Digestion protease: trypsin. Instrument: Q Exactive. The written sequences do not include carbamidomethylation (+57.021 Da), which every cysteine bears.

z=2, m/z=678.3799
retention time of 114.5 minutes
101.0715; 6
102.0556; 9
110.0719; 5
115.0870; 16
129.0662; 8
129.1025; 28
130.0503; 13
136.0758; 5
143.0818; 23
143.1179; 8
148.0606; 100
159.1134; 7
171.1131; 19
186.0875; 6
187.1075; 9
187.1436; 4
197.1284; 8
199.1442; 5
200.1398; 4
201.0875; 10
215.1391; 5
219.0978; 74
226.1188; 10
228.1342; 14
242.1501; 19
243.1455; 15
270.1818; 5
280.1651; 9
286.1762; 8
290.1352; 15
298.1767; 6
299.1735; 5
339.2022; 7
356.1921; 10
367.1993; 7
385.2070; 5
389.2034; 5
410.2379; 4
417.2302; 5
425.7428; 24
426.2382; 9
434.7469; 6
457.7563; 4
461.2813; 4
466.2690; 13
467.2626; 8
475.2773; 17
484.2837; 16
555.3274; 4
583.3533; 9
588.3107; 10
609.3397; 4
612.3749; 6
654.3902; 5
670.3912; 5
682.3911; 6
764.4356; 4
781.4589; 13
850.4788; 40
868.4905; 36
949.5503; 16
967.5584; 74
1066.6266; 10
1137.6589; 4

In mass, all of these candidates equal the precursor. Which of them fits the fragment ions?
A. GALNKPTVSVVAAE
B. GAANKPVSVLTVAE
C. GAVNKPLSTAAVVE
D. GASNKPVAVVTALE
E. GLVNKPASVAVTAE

Option A, GALNKPTVSVVAAE. Count of matched b and y ions: 15 for A, 4 for B, 7 for C, 2 for D and 5 for E.

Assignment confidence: very strong
Peak identities: a2 = 101.0715, imm E = 102.0556, int AA-CO = 115.0870, b2 = 129.0662, y1-H2O = 130.0503, int AA = 143.0818, int VA-CO = 143.1179, y1 = 148.0606, int VS-CO = 159.1134, int VA = 171.1131, int VS = 187.1075, int VV = 199.1442, int LN-CO = 200.1398, y2-H2O = 201.0875, y2 = 219.0978, int LN = 228.1342, b3 = 242.1501, int NK = 243.1455, int VVA = 270.1818, int PTV-H2O = 280.1651, int VSV = 286.1762, y3 = 290.1352, int PTV = 298.1767, int ALN = 299.1735, b4 = 356.1921, int PTVS = 385.2070, y4 = 389.2034, b9-H2O++ = 425.7428, b9-NH3++ = 426.2382, b9++ = 434.7469, b5-NH3 = 467.2626, b10-H2O++ = 475.2773, b5 = 484.2837, a7 = 654.3902, b7 = 682.3911, b8-NH3 = 764.4356, b8 = 781.4589, b9-H2O = 850.4788, b9 = 868.4905, b10-H2O = 949.5503, b10 = 967.5584, b11 = 1066.6266, b12 = 1137.6589